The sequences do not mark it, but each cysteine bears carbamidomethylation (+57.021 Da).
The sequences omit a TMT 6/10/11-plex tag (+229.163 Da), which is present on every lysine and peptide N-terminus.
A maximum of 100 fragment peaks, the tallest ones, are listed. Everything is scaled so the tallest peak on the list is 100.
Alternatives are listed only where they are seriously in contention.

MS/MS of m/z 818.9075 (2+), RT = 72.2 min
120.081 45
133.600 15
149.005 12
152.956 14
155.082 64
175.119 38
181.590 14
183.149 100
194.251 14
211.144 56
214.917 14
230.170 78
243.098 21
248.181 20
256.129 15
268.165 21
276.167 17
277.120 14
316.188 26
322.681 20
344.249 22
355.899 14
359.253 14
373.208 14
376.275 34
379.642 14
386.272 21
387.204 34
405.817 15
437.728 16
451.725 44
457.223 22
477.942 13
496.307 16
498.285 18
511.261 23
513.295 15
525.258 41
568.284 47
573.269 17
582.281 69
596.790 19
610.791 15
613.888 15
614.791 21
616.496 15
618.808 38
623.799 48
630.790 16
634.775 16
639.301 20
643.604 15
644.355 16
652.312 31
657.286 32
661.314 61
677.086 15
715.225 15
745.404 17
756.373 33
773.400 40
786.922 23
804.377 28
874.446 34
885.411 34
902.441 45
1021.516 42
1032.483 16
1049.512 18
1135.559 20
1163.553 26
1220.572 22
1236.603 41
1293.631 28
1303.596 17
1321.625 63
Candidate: REEEEFNTGPLS (very strong, 99%)
Molecular formula: C67[13C]4H110N17[15N]O26 | Theoretical neutral mass: 1635.7943 Da | Precursor error: +3.7 ppm | Explained intensity: 44% | Bond coverage: 8 of 11 | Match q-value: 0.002 | Protein's organism: Mus musculus
Fragment matches: 316.19 is y3 | 373.21 is y4 | 386.27 is b1 | 644.36 is b3 | 773.40 is b4 | 902.44 is b5 | 1049.51 is b6 | 525.26 is b6++ | 1163.55 is b7 | 582.28 is b7++ | 1321.63 is b9 | 661.31 is b9++ | 498.29 is b2-NH3 | 756.37 is b4-NH3 | 885.41 is b5-NH3 | 1032.48 is b6-NH3 | 623.80 is b8-H2O++ | 652.31 is b9-H2O++ | 745.40 is a4 | 874.45 is a5 | 1021.52 is a6 | 1135.56 is a7 | 1293.63 is a9 | 256.13 is internal TGP | 268.17 is internal GPL | 120.08 is imm(F) | 230.17 is tag ion

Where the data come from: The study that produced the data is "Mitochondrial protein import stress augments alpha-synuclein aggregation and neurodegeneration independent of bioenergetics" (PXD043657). The biological material was derived from Mus musculus. Conditions of this sample: material: spinal cord, Triton X-100 insoluble fraction; extract: 0.5% Triton X-100 insoluble fraction. Peptides were generated by digestion with trypsin. Analysis was carried out on Orbitrap Fusion Lumos.